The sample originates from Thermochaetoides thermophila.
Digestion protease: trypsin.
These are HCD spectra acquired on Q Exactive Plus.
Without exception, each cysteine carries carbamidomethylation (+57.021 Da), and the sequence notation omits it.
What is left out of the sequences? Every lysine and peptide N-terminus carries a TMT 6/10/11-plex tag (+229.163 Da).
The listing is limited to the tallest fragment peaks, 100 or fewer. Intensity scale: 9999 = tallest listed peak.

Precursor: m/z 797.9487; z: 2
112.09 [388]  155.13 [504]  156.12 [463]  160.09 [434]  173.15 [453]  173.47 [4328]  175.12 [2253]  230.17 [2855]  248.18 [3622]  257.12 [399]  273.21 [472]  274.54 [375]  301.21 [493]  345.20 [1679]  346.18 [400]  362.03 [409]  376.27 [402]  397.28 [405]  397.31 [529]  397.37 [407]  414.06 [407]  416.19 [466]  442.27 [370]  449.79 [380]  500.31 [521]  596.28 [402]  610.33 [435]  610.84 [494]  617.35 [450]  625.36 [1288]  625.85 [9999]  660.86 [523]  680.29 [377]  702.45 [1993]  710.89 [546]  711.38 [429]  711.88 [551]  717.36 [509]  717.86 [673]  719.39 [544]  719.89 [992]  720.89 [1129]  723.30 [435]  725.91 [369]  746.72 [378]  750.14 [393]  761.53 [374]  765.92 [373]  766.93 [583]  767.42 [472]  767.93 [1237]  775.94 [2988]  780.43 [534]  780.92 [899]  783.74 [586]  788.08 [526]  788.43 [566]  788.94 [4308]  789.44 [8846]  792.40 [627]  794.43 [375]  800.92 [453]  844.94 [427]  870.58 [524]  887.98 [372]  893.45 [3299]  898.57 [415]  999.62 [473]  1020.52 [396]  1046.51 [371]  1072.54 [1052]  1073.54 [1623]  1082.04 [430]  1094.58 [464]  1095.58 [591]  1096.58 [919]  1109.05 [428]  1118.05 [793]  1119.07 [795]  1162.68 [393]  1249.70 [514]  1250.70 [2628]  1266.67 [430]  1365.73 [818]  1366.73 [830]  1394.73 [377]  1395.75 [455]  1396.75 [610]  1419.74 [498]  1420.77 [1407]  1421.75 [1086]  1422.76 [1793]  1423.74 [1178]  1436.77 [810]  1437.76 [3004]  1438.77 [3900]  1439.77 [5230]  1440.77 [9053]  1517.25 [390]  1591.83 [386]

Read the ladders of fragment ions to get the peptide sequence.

A precursor at m/z 797.9487 with charge 2+ means a neutral mass of 1593.883 Da.

The y ions, taken from the C-terminus, build up from water plus a proton (19.018):
y1 175.12: +156.10 = R
y3 346.18: +171.06 = possibly G + N
y5 596.28: +250.10 = possibly S + Y
y 893.45: +297.17 = a gap that this step does not resolve
y 1250.70: +357.25 = K(+229.16)
From the final y ion to the full peptide (MH+): 344.19 = D with the terminal +229.16

b ladder as read from the N-terminus, with a proton (1.007) as the base:
b1 345.20: +344.19 = D with the terminal +229.16
b2 702.45: +357.25 = K(+229.16)
b4 898.57: +196.12 = possibly P + V
b5 999.62: +101.05 = T
b6 1162.68: +163.06 = Y
b7 1249.70: +87.02 = S
b9 1420.77: +171.07 = possibly G + N
Delta (MH+ - H2O - last b): 156.11 = R

Partial sequence: DK[gap 196.12]TYS[gap 171.07]R.

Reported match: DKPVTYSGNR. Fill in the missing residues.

196.12 = PV (calculated 196.121)
171.07 = GN (calculated 171.064)
The whole peptide comes to 1593.888 Da, against 1593.883 measured.

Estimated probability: 99%
Ions assigned:
112.09 imm R-17
175.12 y1
230.17 whole tag
345.20 b1
346.18 y3
416.19 y4-17
500.31 b5(2+)
596.28 y5
617.35 y9-17(2+)
625.36 b7(2+)
625.85 y9(2+)
680.29 y6-17
702.45 b2
710.89 b9(2+)
788.94 precursor-18(2+)
789.44 precursor-17(2+)
870.58 a4
893.45 y8
898.57 b4
999.62 b5
1162.68 b6
1249.70 b7
1250.70 y9
1420.77 b9